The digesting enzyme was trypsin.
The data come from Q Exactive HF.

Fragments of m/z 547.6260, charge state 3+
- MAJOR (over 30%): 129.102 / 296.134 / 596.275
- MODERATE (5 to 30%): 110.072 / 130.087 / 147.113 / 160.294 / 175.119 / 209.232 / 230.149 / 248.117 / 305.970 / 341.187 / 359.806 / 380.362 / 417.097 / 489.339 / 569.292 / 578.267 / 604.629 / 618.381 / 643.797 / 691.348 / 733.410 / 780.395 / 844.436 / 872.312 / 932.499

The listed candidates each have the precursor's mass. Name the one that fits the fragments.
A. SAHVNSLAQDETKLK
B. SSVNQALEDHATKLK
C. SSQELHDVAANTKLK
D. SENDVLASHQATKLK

Select A (SAHVNSLAQDETKLK).

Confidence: 99%
Identified fragments: immonium H (110.072), y1-H2O+ (129.102), y1-NH3+ (130.087), y1+ (147.113), int. TK (230.149), b3+ (296.134), y4+ (489.339), b6-H2O+ (578.267), b6+ (596.275), y5+ (618.381), b13++ (691.348), y6+ (733.410), b8+ (780.395), y7-NH3+ (844.436), y8+ (932.499)